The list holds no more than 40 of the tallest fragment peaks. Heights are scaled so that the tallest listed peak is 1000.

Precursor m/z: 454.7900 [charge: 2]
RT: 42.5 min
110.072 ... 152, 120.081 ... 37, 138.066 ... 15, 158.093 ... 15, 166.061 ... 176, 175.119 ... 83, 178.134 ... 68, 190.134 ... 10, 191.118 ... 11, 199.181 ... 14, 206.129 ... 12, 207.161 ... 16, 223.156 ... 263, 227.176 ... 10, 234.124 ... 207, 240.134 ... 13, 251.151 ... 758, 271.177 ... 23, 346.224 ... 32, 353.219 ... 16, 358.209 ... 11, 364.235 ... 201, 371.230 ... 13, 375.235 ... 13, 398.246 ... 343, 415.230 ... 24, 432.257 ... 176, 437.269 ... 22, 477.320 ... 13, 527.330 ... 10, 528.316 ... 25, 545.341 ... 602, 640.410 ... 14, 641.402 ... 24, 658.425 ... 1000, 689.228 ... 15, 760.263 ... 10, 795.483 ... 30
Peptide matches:
#1 LHILGSIR - 99%
Modifications: none
Molecular formula: C41H73N13O10
Monoisotopic mass: 907.5603 Da
Error: +5.6 ppm
Share of listed intensity explained: 86%
Organism: Homo sapiens
Observed mass: 907.565 Da
Residues the ladder does not order: S6-I7
Interpreted peaks: 175.12 is y1, 375.24 is y3, 432.26 is y4, 545.34 is y5, 658.43 is y6, 795.48 is y7, 398.25 is y7(2+), 251.15 is b2, 364.24 is b3, 477.32 is b4, 158.09 is y1-NH3, 271.18 is y2-NH3, 358.21 is y3-NH3, 415.23 is y4-NH3, 527.33 is y5-H2O, 528.32 is y5-NH3, 640.41 is y6-H2O, 641.40 is y6-NH3, 346.22 is b3-H2O, 223.16 is a2, 199.18 is IL-CO internal, 227.18 is IL internal, 371.23 is ILGS internal, 110.07 is immonium H

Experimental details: Species sampled: Homo sapiens. These are HCD spectra.